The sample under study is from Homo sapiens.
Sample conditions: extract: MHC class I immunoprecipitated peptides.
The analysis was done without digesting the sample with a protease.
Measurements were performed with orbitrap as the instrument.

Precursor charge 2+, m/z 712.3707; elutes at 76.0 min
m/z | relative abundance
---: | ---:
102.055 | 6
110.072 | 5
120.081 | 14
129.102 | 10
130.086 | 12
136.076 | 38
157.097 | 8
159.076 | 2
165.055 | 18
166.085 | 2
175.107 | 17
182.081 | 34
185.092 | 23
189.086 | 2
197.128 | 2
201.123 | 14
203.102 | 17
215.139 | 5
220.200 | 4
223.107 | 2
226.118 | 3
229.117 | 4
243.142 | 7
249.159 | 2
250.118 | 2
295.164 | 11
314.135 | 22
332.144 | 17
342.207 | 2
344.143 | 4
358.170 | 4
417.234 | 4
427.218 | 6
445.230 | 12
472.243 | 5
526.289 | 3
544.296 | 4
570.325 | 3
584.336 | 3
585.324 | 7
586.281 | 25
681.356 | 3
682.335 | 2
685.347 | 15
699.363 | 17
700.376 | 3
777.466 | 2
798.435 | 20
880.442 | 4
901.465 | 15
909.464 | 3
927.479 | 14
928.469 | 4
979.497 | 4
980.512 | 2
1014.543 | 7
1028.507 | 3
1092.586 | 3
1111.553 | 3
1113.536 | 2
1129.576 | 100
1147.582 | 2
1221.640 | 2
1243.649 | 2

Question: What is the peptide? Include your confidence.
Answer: TTELVNKDLDIY
Confidence: 0.99
Lower-ranked matches: n/a

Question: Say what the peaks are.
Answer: 102.055 imm E, 136.076 imm Y, 175.107 a2, 182.081 y1, 185.092 b2-18, 201.123 int. DL-28, 203.102 b2, 229.117 int. DL, 295.164 y2, 314.135 b3-18, 332.144 b3, 344.143 int. DLD, 358.170 int. NKD, 417.234 a4, 427.218 b4-18, 445.230 b4, 526.289 b5-18, 544.296 b5, 880.442 y7, 901.465 b8, 979.497 y8, 1014.543 b9, 1092.586 y9, 1111.553 b10-18, 1129.576 b10, 1221.640 y10

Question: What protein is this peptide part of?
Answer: DNA repair protein RAD50 (RAD50, Q92878), residues 1113 to 1124.